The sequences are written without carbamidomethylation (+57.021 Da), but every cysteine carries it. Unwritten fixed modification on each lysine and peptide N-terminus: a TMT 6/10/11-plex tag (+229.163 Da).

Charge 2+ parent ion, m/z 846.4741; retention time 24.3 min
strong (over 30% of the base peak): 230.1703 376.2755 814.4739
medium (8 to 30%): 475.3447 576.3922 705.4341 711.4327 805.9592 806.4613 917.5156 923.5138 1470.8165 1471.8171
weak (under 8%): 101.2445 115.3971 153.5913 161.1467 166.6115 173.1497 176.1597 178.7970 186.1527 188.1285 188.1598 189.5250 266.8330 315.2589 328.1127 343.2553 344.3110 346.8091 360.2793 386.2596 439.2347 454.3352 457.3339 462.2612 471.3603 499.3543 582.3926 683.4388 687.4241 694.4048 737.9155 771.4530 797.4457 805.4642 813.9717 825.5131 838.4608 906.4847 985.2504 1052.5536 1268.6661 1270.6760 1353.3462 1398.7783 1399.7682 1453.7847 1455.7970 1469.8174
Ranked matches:
- IRM[Oxidation]EPDETVK, very strong, 99%
Modifications: oxidation on M3
Chemical formula: C67[13C]8H128N16[15N]2O23S
Cleavages seen: 7 of 9
Source protein: UV excision repair protein RAD23 homolog A (Rad23a, P54726)
Location: 17-26
Species: Mus musculus
Precursor neutral mass: 1690.934 Da
Residues whose order the peaks leave open: M3-E4, P5-D6
Fragment annotation:
intact tag	230.1703
a1	315.2589
b1	343.2553
y1	376.2755
y2-H2O	457.3339
a2	471.3603
y2	475.3447
b2	499.3543
y3	576.3922
b3-CH4SO	582.3926
y4-H2O	687.4241
y4	705.4341
b4-CH4SO	711.4327
prec-CH4SO 2+	814.4739
y6	917.5156
b6-CH4SO	923.5138
b7-CH4SO	1052.5536

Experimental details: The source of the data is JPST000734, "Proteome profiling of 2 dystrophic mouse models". Species: Mus musculus. The sample: strain: C57BL/6 background; material: tibialis anterior muscle; health: mixed: healthy and Duchenne muscular dystrophy models; multiplexed genotypes: wild type, mdx, mdx52 (3 mice each); fraction: IEF fraction 65. Digestion enzyme: trypsin. Spectra from Q Exactive, fragmentation method HCD.